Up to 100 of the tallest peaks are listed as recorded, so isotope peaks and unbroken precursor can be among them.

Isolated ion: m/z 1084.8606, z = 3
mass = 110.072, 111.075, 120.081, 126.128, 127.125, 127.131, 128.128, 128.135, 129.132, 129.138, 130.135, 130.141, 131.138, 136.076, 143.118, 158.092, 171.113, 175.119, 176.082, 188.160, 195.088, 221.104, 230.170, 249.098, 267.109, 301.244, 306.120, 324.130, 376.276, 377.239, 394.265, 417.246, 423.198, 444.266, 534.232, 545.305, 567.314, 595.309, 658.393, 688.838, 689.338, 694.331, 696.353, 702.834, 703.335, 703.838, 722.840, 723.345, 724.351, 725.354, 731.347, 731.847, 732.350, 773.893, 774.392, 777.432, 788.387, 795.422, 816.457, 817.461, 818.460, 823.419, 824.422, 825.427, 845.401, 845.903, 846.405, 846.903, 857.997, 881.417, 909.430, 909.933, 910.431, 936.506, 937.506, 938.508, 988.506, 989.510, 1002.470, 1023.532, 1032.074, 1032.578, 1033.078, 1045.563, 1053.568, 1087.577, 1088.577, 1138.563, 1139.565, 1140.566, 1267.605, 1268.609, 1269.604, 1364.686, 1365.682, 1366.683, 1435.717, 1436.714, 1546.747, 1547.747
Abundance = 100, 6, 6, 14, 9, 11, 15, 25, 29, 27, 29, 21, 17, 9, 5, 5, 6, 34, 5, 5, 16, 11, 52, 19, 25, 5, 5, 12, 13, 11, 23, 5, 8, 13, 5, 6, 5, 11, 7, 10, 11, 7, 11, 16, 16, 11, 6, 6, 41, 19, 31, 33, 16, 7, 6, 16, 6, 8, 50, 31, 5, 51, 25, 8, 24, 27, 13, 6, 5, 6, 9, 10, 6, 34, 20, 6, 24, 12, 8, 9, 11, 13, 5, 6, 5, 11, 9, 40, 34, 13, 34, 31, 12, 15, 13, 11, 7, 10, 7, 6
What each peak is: y1 +R = 175.119, y3 +LE = 417.246, y4 +Q = 545.305, y5 +L = 658.393, y7 +SA = 816.457, y9 +GD = 988.506, y10 +V = 1087.577, y13 +GGY = 1364.686, y14 +A = 1435.717, b1 +[TMT6plex]-F = 377.239, b2 +W[Dioxidation] = 595.309, b3 +E = 724.351, b4 +V = 823.419, b5 +I = 936.506, b6 +S = 1023.532, b7 +D = 1138.563, b8 +E = 1267.605, b9^2 +H = 702.834, b10^2 +G = 731.347, b12^2 +ID = 845.401, b13^2 +Q = 909.430, y1-NH3 = 158.092, y15-NH3 = 1546.747, a2 = 567.314, a3 = 696.353, a4 = 795.422, internal-GI-CO = 143.118, internal-GI = 171.113, internal-HG = 195.088, internal-EH-H2O = 249.098, internal-EH = 267.109, internal-EHG-H2O = 306.120, internal-EHG = 324.130, internal-HGID = 423.198, Imm-H = 110.072, Imm-F = 120.081, Imm-Y = 136.076, intact tag = 230.170, reporter ion = 126.128, reporter ion = 127.125, reporter ion = 127.131, reporter ion = 128.128, reporter ion = 128.135, reporter ion = 129.132, reporter ion = 129.138, reporter ion = 130.135, reporter ion = 130.141, reporter ion = 131.138, Imm-H isotope = 111.075, b9^2 isotope = 703.335, b9^2 2nd isotope = 703.838, b3 isotope = 725.354, b10^2 isotope = 731.847, b10^2 2nd isotope = 732.350, y7 isotope = 817.461, y7 2nd isotope = 818.460, b4 isotope = 824.422, b4 2nd isotope = 825.427, b12^2 isotope = 845.903, b12^2 2nd isotope = 846.405, b12^2 3rd isotope = 846.903, b13^2 isotope = 909.933, b13^2 2nd isotope = 910.431, b5 isotope = 937.506, b5 2nd isotope = 938.508, y9 isotope = 989.510, y10 isotope = 1088.577, b7 isotope = 1139.565, b7 2nd isotope = 1140.566, b8 isotope = 1268.609, b8 2nd isotope = 1269.604, y13 isotope = 1365.682, y13 2nd isotope = 1366.683, y14 isotope = 1436.714, y15-NH3 isotope = 1547.747
Best candidate: [TMT6plex]-FW[Dioxidation]EVISDEHGIDQAGGYVGDSALQLER (confidence 0.90)
Modifications: a TMT 6/10/11-plex tag on the N-terminus and dioxidation on W2; Chemical formula: C140[13C]4H215N36[15N]O49; Monoisotopic mass: 3251.5574 Da; Error: +0.8 ppm; Backbone bonds with an ion: 20 of 26; Species: Mus musculus; Order not shown by the fragments: I11-D12, G15-Y17, G19-D20, S21-A22, L25-E26

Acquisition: Organism: Mus musculus. Sample details: strain: C57BL/6 background; material: tibialis anterior muscle; health: mixed: healthy and Duchenne muscular dystrophy models; time: 80 weeks of age; multiplexed genotypes: wild type, mdx, mdx52 (3 mice each); fraction: IEF fraction 14. The digest was prepared with trypsin. Spectra from Q Exactive, fragmentation method HCD.